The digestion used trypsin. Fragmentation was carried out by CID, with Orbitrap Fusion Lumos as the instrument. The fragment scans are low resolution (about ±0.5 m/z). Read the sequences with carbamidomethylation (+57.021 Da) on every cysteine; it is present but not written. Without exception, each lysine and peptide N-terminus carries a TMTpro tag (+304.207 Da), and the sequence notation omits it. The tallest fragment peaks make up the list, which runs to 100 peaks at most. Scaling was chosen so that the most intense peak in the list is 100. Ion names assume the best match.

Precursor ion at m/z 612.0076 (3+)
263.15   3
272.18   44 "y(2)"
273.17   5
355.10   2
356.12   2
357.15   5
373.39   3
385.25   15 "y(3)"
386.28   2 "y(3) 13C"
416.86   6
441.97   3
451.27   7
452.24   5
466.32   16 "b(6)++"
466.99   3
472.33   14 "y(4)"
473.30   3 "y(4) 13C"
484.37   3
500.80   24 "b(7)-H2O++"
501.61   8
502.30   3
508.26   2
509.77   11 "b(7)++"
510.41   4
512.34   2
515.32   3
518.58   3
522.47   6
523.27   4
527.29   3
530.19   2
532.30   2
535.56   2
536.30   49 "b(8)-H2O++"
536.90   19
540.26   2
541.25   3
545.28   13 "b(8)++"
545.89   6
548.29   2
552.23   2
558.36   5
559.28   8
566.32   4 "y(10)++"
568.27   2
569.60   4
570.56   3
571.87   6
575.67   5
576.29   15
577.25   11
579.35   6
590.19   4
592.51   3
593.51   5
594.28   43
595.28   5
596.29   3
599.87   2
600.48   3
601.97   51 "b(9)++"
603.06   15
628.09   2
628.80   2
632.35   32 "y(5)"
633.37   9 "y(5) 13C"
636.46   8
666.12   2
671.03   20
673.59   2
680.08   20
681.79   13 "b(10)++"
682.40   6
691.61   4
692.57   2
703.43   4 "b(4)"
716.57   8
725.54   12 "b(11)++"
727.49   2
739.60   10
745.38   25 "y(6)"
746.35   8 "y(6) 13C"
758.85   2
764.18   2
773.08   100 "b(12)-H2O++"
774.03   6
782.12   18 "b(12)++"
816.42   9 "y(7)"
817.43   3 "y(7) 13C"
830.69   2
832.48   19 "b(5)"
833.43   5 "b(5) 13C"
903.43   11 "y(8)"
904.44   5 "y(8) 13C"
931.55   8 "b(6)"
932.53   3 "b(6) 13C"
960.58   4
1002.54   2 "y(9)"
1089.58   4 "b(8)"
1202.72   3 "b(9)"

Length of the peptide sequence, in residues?
A total of 14 residues.

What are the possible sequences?
LGDLEVSALCSLPR
Match confidence: almost certain

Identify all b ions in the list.
b4, b5, b6, b7, b8, b9, b10, b11 and b12.